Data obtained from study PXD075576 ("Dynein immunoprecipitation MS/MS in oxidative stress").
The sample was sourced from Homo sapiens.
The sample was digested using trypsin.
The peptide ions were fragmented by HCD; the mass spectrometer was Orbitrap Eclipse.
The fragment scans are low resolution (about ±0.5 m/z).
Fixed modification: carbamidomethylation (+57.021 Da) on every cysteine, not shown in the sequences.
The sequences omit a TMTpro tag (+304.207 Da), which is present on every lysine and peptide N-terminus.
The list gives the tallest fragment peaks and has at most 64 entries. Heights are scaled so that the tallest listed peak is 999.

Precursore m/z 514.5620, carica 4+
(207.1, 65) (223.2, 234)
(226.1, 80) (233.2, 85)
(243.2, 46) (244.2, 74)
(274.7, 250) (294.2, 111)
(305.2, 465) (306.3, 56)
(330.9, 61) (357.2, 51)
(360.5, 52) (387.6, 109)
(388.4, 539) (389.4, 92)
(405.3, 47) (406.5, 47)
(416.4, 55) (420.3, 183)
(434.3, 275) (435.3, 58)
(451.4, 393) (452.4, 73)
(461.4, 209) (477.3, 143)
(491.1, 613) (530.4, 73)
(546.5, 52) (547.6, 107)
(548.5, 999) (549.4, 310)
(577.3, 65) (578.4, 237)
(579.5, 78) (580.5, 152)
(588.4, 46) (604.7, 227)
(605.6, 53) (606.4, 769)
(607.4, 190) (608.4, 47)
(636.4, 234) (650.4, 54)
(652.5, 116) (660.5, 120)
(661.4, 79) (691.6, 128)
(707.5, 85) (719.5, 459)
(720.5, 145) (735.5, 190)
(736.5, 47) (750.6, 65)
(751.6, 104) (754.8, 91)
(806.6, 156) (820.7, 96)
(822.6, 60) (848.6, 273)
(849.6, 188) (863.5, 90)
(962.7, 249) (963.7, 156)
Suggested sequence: N(deam)GELENIKPK (0.99)
Monoisotopic mass: 2054.2193 Da
Intensity explained: 55%
Protein match: Platelet-activating factor acetylhydrolase IB subunit alpha2 (PAFAH1B2, P68402)
Neutral mass: 2054.219 Da
Order taken from the database: none
Peak assignments: 451.4 y1 +K, 548.5 y2 +P, 491.1 y3^2+ +K, 547.6 y4^2+ +I, 604.7 y5^2+ +N, 420.3 b1 +N(deam), 477.3 b2 +G, 606.4 b3 +E, 719.5 b4 +L, 848.6 b5 +E, 754.8 b8^2+ +NIK, 434.3 y1-NH3, 530.4 y2-H2O, 588.4 b3-H2O, 578.4 a3, 962.7 b6 or y3-H2O, 435.3 y1-NH3 13C, 452.4 y1 13C, 549.4 y2 13C, 607.4 b3 13C, 720.5 b4 13C, 849.6 b5 13C